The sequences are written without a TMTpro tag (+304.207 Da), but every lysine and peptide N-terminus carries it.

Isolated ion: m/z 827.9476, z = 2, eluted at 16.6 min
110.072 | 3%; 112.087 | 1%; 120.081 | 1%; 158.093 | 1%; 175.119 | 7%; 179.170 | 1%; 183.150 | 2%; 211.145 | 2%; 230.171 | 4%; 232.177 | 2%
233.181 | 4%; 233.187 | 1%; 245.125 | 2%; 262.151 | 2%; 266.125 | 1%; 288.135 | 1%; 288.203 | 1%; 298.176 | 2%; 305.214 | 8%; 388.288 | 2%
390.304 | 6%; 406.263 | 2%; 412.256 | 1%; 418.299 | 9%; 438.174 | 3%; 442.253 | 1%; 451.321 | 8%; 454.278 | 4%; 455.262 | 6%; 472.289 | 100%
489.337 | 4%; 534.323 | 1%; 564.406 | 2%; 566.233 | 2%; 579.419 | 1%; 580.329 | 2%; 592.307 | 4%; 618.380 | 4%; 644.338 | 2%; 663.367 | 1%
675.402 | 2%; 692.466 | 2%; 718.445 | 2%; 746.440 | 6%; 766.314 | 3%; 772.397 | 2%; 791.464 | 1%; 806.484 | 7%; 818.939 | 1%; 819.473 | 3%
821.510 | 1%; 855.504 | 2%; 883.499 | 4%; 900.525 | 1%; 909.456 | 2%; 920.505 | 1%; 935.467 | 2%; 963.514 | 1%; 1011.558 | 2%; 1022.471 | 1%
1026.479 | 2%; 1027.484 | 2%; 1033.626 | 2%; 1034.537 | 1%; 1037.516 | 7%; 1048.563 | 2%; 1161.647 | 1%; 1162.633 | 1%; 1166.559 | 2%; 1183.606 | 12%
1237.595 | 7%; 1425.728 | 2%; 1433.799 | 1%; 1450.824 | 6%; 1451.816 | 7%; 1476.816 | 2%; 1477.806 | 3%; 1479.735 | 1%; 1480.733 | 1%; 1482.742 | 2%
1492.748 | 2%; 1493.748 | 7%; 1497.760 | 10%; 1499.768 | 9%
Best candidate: IAEGAHQGDPLSR
Assignment confidence: 99%
Mods: only the fixed ones
Elemental formula: C64[13C]7H116N20[15N]2O23
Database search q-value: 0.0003
Source protein: N-acetyl-D-glucosamine kinase (Nagk, Q9QZ08)
Protein positions: 220-232
Taxon: Mus musculus
Measured neutral mass: 1653.881 Da
Ion assignments:
| m/z | ion |
|---|---|
| 472.289 | y4 |
| 1183.606 | b9 |
| 418.299 | b1 |
| 305.214 | intact tag |
| 175.119 | y1 |
| 1237.595 | y12 |
| 1037.516 | y10 |
| 746.440 | b5 |
| 455.262 | y4-NH3 |
| 390.304 | a1 |
| 618.380 | b3 |
| 592.307 | b9²⁺ |
| 454.278 | y4-H2O |
| 489.337 | b2 |
| 883.499 | b6 |
| 110.072 | immonium H |
| 438.174 | internal HQGD |
| 675.402 | b4 |
| 183.150 | internal PL-CO |
| 909.456 | y8 |
| 855.504 | a6 |
| 245.125 | y2-NH3 |
| 1166.559 | y11 |
| 1011.558 | b7 |
| 644.338 | y6 |
| 718.445 | a5 |
| 211.145 | internal PL |
| 772.397 | y7 |
| 298.176 | internal PLS |
| 262.151 | y2 |
| 818.939 | p-H2O²⁺ |
| 112.087 | immonium R-NH3 |
| 442.253 | b6²⁺ |
| 158.093 | y1-NH3 |
| 266.125 | internal HQ |

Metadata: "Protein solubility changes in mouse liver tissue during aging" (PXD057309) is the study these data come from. The sample derives from Mus musculus. Recorded for this sample: run type: fraction series; material: liver; fraction: 22. Proteins were subjected to digestion with trypsin. Recorded with HCD fragmentation (instrument: Orbitrap Exploris 480).